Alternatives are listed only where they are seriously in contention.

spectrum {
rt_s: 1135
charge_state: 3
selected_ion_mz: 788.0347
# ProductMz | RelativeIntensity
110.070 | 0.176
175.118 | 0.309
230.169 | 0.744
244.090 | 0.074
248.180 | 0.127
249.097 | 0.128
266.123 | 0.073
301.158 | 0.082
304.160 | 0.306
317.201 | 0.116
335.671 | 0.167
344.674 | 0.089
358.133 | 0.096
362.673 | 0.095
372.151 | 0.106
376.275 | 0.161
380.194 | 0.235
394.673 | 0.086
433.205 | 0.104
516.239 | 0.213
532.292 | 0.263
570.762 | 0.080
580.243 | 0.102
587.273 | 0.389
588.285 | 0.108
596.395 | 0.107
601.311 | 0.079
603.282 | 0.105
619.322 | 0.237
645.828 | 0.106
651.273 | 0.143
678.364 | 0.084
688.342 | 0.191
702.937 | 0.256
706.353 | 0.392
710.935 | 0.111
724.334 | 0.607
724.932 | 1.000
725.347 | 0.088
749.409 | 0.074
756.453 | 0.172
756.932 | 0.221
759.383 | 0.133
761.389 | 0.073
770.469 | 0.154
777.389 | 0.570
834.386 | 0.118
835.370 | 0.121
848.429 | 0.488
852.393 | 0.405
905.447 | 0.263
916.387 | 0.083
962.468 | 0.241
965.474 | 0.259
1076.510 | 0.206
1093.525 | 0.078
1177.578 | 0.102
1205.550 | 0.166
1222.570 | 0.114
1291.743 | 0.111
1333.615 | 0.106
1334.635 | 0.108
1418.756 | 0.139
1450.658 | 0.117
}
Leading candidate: [+229.1629]-SSQSSAAGGNEQLQHAM[+15.9949]EER
How sure: high, 99%
Formula: C90[13C]4H153N30[15N]O38S | Error: +0.2 ppm | Matched intensity: 64% | Bond coverage: 18 of 19 | Protein: Golgin subfamily A member 2 (Golga2, Q921M4) | Residues: 353-372 | Observed mass: 2361.082 Da | Cleavage: one end was not made by the enzyme | Order taken from the database: S2-Q3
Ion assignments: 175.118 y1, 304.160 y2, 433.205 y3, 580.243 y4, 651.273 y5, 394.673 y6++, 916.387 y7, 317.201 b1, 532.292 b3, 619.322 b4, 706.353 b5, 777.389 b6, 848.429 b7, 905.447 b8, 962.468 b9, 1076.510 b10, 1205.550 b11, 1333.615 b12, 516.239 y4-CH4SO, 587.273 y5-CH4SO, 724.334 y6-CH4SO, 362.673 y6-CH4SO++, 852.393 y7-CH4SO, 965.474 y8-CH4SO, 570.762 y9-NH3++, 1222.570 y10-CH4SO, 1450.658 y13-CH4SO, 601.311 b4-H2O, 688.342 b5-H2O, 759.383 b6-H2O, 358.133 internal GGNE, 372.151 internal NEQ, 110.070 H immonium, 230.169 cleaved tag

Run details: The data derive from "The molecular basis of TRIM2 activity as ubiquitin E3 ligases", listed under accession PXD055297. Species in the dataset: Homo sapiens and Mus musculus. Recorded for this sample: method: TMT isobaric labelling, high pH reversed-phase fractionation, nanoLC-MS/MS DDA; fraction: fraction 3. Peptides were generated by digestion with trypsin. Ion dissociation was performed by HCD.